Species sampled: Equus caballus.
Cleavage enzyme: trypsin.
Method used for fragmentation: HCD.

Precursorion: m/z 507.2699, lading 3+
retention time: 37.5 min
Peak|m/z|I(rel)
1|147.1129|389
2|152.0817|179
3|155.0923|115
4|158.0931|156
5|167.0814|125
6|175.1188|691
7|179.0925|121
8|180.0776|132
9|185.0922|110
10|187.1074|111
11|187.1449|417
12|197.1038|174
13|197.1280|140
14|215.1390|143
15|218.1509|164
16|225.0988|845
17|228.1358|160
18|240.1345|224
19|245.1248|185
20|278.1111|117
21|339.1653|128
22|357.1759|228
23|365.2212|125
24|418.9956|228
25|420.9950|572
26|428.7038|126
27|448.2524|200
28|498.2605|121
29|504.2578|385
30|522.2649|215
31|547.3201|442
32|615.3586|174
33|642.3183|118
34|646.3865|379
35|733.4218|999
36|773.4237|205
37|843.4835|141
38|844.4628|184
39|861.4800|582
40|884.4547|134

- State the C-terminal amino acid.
  Residue: arginine (R).

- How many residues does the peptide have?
  14 residues in total.

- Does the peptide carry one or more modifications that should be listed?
  Negative.

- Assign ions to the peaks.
  175.12 is y1 +R | 448.25 is y4 +SVS | 547.32 is y5 +V | 646.39 is y6 +V | 733.42 is y7 +S | 861.48 is y8 +Q | 225.10 is b2 +HS | 522.26 is b5 +PSI | 158.09 is y1-NH3 | 245.12 is y2-NH3 | 504.26 is b5-H2O | 428.70 is b8-H2O++ | 197.10 is a2 | 167.08 is int(SP-H2O) | 185.09 is int(SP) | 187.11 is int(SV)

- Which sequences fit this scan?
  * HSPSIHQSVVSVSR 0.99

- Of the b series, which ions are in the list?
  b2 and b5.

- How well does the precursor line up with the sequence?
  The calculated m/z comes out at 507.2707, for an error of -1.6 ppm.

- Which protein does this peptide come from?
  Glycogen debranching enzyme (AGL, A8BQB4), residues 736 to 749.

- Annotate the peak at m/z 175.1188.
  The peak at m/z 175.1188 is y1: the last residue (R), charge 1+.